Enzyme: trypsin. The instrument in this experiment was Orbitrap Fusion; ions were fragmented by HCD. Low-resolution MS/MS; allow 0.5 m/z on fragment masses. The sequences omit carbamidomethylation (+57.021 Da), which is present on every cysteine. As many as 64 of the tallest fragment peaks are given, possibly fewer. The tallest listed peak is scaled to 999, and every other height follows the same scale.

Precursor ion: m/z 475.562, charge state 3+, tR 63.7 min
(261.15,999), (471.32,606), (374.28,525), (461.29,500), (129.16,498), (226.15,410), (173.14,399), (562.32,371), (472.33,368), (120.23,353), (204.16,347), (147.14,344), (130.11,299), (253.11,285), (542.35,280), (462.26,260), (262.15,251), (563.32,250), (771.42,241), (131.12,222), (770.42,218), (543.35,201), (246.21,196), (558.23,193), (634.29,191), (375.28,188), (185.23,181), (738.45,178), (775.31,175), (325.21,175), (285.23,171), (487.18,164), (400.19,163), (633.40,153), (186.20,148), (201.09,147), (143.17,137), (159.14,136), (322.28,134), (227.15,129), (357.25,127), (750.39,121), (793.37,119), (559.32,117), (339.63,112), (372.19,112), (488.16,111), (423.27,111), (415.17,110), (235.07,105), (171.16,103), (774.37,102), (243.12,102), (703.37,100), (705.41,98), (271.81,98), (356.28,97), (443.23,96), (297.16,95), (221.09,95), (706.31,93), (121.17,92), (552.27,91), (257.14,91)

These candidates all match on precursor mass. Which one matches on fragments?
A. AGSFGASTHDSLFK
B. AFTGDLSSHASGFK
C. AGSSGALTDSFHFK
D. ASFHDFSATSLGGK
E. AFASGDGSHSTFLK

The answer is D. Looking at matched b and y ions, we get 3 for A, 1 for B, 2 for C, 12 for D and 3 for E.

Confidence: very strong
What each peak is: [(120.23, "imm. F"), (129.16, "y1-H2O"), (147.14, "y1"), (159.14, "b2"), (204.16, "y2"), (243.12, "y3-H2O"), (261.15, "y3"), (356.28, "y4-H2O"), (357.25, "y4-NH3"), (374.28, "y4"), (375.28, "y4 13C"), (443.23, "b4"), (461.29, "y5"), (558.23, "b5"), (562.32, "y6"), (633.40, "y7"), (634.29, "y12++"), (705.41, "b6"), (774.37, "b7-H2O")]